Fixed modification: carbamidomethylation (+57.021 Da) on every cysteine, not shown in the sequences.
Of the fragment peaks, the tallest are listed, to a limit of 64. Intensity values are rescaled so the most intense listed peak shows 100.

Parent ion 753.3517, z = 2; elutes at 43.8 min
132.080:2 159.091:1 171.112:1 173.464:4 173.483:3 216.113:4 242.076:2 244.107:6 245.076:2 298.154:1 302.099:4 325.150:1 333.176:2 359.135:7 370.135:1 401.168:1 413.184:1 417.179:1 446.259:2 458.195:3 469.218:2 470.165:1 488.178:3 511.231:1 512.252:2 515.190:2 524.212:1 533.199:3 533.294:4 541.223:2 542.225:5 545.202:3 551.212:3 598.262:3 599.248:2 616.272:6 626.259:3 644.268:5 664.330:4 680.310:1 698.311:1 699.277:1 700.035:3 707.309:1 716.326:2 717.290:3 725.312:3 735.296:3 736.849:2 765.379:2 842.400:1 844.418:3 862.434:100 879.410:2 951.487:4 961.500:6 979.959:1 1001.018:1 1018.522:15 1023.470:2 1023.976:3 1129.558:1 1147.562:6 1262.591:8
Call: GWDEGVPTMSLGEK (0.99)
Modified residues: none | Calculated mass: 1504.6868 Da | Precursor error: +1.4 ppm | Explained intensity: 72% | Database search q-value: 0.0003 | Source protein: peptidylprolyl isomerase (fkh1, B6K626) | Precursor neutral mass: 1504.689 Da
Peak annotations:
333.176  y3
446.259  y4
533.294  y5
664.330  y6
765.379  y7
862.434  y8
961.500  y9
1018.522  y10
1147.562  y11
1262.591  y12
244.107  b2
359.135  b3
488.178  b4
545.202  b5
644.268  b6
844.418  y8-H2O
1129.558  y11-H2O
716.326  y13-NH3^2
470.165  b4-H2O
626.259  b6-H2O
216.113  a2
616.272  a6
171.112  int. LG
245.076  int. DE
302.099  int. DEG
401.168  int. DEGV
417.179  int. PTMS
159.091  imm W

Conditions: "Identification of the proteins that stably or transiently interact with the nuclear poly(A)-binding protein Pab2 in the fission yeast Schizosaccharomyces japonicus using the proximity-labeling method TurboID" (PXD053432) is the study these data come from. The sample was prepared from Schizosaccharomyces japonicus. The sample: material: vegetative cells; genotype: Pab2-TurboID fusion; treatment: bait: Pab2-TurboID proximity labeling; extract: streptavidin enrichment of biotinylated proteins. enzyme=trypsin. Acquisition: HCD on Orbitrap Fusion.